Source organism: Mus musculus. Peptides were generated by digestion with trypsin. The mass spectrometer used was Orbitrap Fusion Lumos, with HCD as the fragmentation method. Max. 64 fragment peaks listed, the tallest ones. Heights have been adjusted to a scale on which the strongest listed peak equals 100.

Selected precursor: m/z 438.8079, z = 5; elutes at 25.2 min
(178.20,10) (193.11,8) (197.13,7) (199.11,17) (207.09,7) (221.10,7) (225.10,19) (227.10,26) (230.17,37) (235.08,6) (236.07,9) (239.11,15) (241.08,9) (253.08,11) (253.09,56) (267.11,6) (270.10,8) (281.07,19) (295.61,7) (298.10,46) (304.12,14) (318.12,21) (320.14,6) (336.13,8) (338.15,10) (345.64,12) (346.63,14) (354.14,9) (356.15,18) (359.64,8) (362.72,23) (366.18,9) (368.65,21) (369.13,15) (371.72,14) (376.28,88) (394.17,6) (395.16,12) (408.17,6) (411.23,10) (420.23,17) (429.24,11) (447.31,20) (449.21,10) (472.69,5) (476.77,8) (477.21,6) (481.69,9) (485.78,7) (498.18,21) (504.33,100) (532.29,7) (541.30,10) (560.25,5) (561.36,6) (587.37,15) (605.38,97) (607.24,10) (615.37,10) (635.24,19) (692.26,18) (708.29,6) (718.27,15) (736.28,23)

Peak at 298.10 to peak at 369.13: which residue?
A difference of 71.03 is observed; it matches alanine (A), residue mass 71.04.

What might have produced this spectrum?
1) C[Carbamidomethyl]HAEHTPEEEIDHTGAK[TMT6plex]	secure, 99%

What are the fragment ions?
int. TP at 199.11; int. HT-18 at 221.10; int. DH-28 at 225.10; int. PE at 227.10; intact tag at 230.17; int. HT at 239.11; int. DH at 253.09; int. EH at 267.11; a2 at 270.10; b2 at 298.10; b5(2+) at 318.12; int. HAE-18 at 320.14; int. DHT-18 at 336.13; int. HAE at 338.15; int. DHT at 354.14; int. PEE at 356.15; b6-18(2+) at 359.64; y5-18(2+) at 362.72; int. IDH at 366.18; b6(2+) at 368.65; b3 at 369.13; y5(2+) at 371.72; y1 at 376.28; b7-18(2+) at 408.17; y6-18(2+) at 420.23; y6(2+) at 429.24; y2 at 447.31; b8-18(2+) at 472.69; y7-18(2+) at 476.77; b8(2+) at 481.69; y7(2+) at 485.78; b4 at 498.18; y3 at 504.33; y8-18(2+) at 541.30; y4-18 at 587.37; y4 at 605.38; a5 at 607.24; b5 at 635.24; a6 at 708.29; b6-18 at 718.27; b6 at 736.28

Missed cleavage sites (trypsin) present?
Missed sites: 0.

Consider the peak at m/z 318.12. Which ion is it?
The peak at m/z 318.12 is the ion b5(2+), which here means the first 5 residues (CHAEH), charge 2+.